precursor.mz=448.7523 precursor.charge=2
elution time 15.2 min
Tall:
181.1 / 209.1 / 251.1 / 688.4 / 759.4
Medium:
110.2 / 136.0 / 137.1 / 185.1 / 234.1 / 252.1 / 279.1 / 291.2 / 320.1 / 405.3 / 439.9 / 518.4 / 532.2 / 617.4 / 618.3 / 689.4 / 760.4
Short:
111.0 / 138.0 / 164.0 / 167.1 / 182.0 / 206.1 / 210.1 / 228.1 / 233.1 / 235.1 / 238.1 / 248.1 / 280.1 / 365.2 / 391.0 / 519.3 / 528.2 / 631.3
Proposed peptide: HAGVYIAR[+10.0083] (almost certain, 99%)
Mods: a heavy SILAC label on R8
Chemical formula: C34[13C]6H63N9[15N]4O10
Calculated mass: 895.4904 Da
Error: -0.3 ppm
Share of listed intensity explained: 52%
Cleavages seen: 6 of 7
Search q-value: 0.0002
Protein: rRNA 2'-O-methyltransferase fibrillarin (NOP1, P15646)
Taxon: Saccharomyces cerevisiae
Precursor neutral mass: 895.490 Da
Stretches of unproven order: I6-A7
Peaks accounted for:
185.1  y1
532.2  y4
631.3  y5
688.4  y6
759.4  y7
209.1  b2
365.2  b4
528.2  b5
167.1  y1-18
248.1  b3-18
181.1  a2
238.1  a3
439.9  prec-18^2
136.0  Imm-Y
689.4  y6+i
760.4  y7+i

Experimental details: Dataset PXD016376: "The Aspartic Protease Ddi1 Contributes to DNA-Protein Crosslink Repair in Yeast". Species of origin: Saccharomyces cerevisiae. Conditions of this sample: material: chromatin fraction. Peptides were produced with trypsin as the protease. Instrument: Orbitrap Fusion; fragmentation: HCD. The fragment scans are low resolution (about ±0.5 m/z).